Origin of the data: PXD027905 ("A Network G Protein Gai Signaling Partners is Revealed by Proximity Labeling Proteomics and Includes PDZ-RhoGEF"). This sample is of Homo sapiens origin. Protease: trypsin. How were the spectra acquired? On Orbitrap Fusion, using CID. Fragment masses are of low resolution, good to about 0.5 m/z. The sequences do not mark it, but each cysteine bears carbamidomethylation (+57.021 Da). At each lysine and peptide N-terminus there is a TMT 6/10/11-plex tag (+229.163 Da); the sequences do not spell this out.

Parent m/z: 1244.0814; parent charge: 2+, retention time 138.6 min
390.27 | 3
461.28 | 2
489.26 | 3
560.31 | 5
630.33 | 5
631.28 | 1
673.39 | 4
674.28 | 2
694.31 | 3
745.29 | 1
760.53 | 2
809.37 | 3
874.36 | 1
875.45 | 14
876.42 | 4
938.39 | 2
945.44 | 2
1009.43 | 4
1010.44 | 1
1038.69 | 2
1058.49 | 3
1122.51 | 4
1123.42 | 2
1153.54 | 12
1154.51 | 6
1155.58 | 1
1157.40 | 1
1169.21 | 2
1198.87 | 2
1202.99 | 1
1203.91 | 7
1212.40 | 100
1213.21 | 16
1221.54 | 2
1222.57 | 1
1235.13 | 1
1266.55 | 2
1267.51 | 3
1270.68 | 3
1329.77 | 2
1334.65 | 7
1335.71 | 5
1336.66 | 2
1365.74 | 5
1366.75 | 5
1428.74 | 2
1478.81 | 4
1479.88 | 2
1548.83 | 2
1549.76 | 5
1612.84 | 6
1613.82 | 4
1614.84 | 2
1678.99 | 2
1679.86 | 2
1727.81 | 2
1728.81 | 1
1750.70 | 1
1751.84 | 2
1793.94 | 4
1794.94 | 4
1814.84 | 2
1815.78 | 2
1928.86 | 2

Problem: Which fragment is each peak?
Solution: y5 at 694.31; y6 +D at 809.37; y7 +E at 938.39; y8 +A at 1009.43; y9 +L at 1122.51; y11 +LV at 1334.65; y13 +YD at 1612.84; b1 +C at 390.27; b2 +V at 489.26; b3 +A at 560.31; b4 +L at 673.39; b5 +S at 760.53; b6 +D at 875.45; b7 +Y at 1038.69; b8 +D at 1153.54; b9 +L at 1266.55; b10 +V at 1365.74; b11 +L at 1478.81; b12 +A at 1549.76; b13 +E at 1678.99; b14 +D at 1793.94; a2 at 461.28; b4 M+1 at 674.28; b6 M+1 at 876.42; y8 M+1 at 1010.44; y9 M+1 at 1123.42; b8 M+1 at 1154.51; y11 M+1 at 1335.71; b10 M+1 at 1366.75; b11 M+1 at 1479.88; y13 M+1 at 1613.82; b13 M+1 at 1679.86; b14 M+1 at 1794.94

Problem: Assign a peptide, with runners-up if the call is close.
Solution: CVALSDYDLVLAEDEEM(ox)NR (0.99)

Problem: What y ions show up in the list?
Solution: y5, y6, y7, y8, y9, y11 and y13.

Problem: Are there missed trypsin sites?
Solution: Missed cleavages: none.